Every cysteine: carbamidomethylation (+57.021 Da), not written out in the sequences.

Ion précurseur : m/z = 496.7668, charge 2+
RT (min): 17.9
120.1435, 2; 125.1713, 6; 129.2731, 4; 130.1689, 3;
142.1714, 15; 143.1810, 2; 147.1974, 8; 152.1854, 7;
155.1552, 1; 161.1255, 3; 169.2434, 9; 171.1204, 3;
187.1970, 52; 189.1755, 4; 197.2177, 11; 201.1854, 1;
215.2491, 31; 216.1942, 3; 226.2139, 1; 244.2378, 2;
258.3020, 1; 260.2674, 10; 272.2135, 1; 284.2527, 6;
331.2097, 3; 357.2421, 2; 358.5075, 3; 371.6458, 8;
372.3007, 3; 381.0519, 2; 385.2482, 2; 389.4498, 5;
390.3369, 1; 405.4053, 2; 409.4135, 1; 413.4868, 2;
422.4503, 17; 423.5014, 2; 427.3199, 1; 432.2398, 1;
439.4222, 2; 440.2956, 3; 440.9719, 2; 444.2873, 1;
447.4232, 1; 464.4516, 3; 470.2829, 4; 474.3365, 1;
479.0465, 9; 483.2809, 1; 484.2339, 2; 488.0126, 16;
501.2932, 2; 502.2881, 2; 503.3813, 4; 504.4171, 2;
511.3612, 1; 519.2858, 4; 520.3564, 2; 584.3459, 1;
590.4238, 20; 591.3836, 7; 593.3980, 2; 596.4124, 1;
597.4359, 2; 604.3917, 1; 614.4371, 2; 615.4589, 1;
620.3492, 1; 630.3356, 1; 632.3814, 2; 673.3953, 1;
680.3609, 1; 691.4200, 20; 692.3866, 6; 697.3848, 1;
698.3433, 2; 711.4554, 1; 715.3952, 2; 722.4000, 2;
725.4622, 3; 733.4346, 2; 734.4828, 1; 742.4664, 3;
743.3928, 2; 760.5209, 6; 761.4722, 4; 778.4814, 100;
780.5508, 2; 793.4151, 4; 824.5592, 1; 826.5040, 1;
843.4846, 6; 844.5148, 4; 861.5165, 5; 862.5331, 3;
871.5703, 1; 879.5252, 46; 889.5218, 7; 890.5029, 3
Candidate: LTSTSNELK, 0.60; or anything else, 0.40
Measured neutral mass: 991.519 Da
Fragment matches: nothing assigned

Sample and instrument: Note that fragmentation was by HCD. Sample: chemically synthesised peptides.